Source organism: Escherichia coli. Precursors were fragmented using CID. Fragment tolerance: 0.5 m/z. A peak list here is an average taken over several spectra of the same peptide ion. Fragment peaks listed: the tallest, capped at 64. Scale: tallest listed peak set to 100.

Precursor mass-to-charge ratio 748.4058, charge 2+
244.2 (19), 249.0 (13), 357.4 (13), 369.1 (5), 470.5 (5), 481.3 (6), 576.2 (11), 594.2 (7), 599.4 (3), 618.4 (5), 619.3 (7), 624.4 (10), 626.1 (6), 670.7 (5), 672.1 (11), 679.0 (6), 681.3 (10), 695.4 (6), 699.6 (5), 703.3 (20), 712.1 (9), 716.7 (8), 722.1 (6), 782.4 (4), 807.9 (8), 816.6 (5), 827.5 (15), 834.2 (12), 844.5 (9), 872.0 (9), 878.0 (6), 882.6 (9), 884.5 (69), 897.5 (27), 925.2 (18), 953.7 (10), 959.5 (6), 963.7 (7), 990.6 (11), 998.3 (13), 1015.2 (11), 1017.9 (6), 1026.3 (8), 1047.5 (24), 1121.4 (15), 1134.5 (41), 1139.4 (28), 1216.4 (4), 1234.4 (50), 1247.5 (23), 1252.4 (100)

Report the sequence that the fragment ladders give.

The precursor sits at m/z 748.4058 with charge 2+, so the neutral mass is 1494.797 Da.

y-ion ladder, read starting at the C-terminus, from H2O plus a proton (19.018):
y2 244.2: +225.2 = a gap that may be K/Q + P (this step gives no order)
y4 470.5: +226.3 = a gap that may be E + P, or L/I + L/I (this step gives no order)
y5 599.4: +128.9 = E
y7 827.5: +228.1 = a gap that may be D + L/I, or E + V, or M + P, or N + N (this step gives no order)
y8 884.5: +57.0 = G
y9 1047.5: +163.0 = Y
y10 1134.5: +87.0 = S
y11 1247.5: +113.0 = L/I
Last y -> MH+ (whole peptide): 248.3 = a gap that may be F + T, or M(+15.99) + T (this step gives no order)

b series read N-terminus first; origin at a proton (1.007):
b2 249.0: +248.0 = a gap that may be F + T, or M(+15.99) + T (this step gives no order)
b? 782.4: +533.4 = unidentified residues
b? 897.5: +115.1 = D
b? 1026.3: +128.8 = E
b? 1139.4: +113.1 = L/I
b? 1252.4: +113.0 = L/I
From the end of the b ladder to the whole peptide (MH+, less water): 225.4 = a gap that may be K/Q + P (this step gives no order)

b 782.4 plus y 827.5 differs from the neutral mass plus two protons by 113.1 = L/I

Result: {248.0}LSYGLDELL{225.2}, incomplete where a mass is shown. I and L are not distinguished.

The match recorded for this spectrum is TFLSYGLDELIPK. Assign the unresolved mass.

248.0 Da is TF, whose residues add up to 248.116.
225.2 Da is PK, whose residues add up to 225.148.
Its calculated mass is 1494.797 Da, and the precursor gives 1494.797.

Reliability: 99%
Ion assignments: y2 +PK at 244.2 | y4 +LI at 470.5 | y5 +E at 599.4 | y7 +LD at 827.5 | y8 +G at 884.5 | y9 +Y at 1047.5 | y10 +S at 1134.5 | y11 +L at 1247.5 | y11^2 at 624.4 | b2 +TF at 249.0 | b7 at 782.4 | b8 +D at 897.5 | b9 +E at 1026.3 | b10 +L at 1139.4 | b11 +I at 1252.4 | b5-H2O at 594.2 | b10-H2O at 1121.4 | b11-H2O at 1234.4 | y3 or y6^2 at 357.4